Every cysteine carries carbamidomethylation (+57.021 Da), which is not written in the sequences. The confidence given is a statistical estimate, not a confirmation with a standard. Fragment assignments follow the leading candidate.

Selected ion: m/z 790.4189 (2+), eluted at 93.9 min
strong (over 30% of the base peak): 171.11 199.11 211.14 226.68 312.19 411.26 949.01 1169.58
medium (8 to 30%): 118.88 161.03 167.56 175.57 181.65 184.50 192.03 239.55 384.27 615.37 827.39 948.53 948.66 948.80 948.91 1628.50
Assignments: y(8) = 827.39 | y(11) +TIQ = 1169.58 | b(2) +TP = 199.11 | b(3) +L = 312.19 | b(4) +V = 411.26 | a(2) = 171.11 | int PL = 211.14
Best hit: TPLVTIQSSGSFSQK
Confidence: 90%
Share of listed intensity explained: 45%
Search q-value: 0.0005
Neutral mass: 1578.823 Da
Residues whose order the peaks leave open: T1-P2, T5-Q7, S8-K15

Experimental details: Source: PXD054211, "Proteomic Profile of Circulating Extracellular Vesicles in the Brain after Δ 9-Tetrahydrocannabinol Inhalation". The sample is from Rattus norvegicus. The sample: strain: Wistar; material: cerebrospinal fluid extracellular vesicles; extract: size-exclusion EV isolation, RIPA lysis, tryptic digest. Digestion was done with trypsin. Acquisition was done on Q Exactive HF-X.